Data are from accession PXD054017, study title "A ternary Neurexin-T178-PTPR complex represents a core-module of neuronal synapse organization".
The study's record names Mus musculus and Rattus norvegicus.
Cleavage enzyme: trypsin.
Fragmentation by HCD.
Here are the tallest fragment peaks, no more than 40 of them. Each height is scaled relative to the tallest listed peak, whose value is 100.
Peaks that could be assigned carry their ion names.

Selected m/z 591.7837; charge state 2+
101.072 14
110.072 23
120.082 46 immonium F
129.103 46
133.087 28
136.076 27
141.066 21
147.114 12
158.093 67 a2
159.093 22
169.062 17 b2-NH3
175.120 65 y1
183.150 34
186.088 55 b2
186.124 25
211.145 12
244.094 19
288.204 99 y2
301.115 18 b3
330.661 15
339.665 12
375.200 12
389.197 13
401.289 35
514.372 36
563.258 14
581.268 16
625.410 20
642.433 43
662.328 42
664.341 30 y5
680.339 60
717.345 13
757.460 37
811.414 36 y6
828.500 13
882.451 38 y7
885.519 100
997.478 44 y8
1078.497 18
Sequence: NADAFNFDLR, 0.99
Modifications: none; Formula: C52H75N15O17; Theoretical neutral mass: 1181.5465 Da; Precursor mass error: +5.3 ppm; Share of listed intensity explained: 40%; Bonds covered: 6 of 9; Observed mass: 1181.553 Da; Stretches of unproven order: N1-A2, N6-D8
Looks chimeric with: LDGHGTVPLGADQILLR (3+, m/z 592.34): 401.289 (y3), 514.372 (y4), 581.268 (b6), 642.433 (y5), 680.339 (b7), 757.460 (y6), 828.500 (y7), 885.519 (y8)